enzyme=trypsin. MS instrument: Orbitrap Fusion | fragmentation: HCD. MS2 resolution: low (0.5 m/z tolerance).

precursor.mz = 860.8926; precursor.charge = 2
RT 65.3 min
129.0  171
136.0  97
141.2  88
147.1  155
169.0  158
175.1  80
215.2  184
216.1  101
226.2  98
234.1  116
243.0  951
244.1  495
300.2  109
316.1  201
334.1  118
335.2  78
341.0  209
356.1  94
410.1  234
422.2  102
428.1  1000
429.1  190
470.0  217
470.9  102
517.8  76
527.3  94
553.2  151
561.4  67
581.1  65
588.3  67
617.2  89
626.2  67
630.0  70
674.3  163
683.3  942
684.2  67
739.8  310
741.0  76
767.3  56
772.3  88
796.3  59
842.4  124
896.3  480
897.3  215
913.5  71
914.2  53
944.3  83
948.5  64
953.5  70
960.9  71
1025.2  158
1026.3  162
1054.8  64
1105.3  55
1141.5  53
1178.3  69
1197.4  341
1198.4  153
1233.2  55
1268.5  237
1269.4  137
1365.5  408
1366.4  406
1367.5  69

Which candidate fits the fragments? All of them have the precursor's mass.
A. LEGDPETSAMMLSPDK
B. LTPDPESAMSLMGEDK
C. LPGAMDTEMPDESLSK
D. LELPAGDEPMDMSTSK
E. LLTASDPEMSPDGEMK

Answer: D
Ion types: b and y; matched: 4 for A, 3 for B, 5 for C, 15 for D and 1 for E.

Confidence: firm
Fragment annotation:
* 129.0 = y(1)-18
* 147.1 = y(1)
* 215.2 = a(2)
* 234.1 = y(2)
* 243.0 = b(2)
* 356.1 = b(3)
* 422.2 = y(4)
* 553.2 = y(5)
* 581.1 = b(6)
* 674.3 = y(13)-18^2
* 683.3 = y(13)^2
* 739.8 = y(14)^2
* 896.3 = y(8)
* 897.3 = y(8) isotope
* 1197.4 = y(11)
* 1198.4 = y(11) isotope
* 1268.5 = y(12)
* 1269.4 = y(12) isotope
* 1365.5 = y(13)
* 1366.4 = y(13) isotope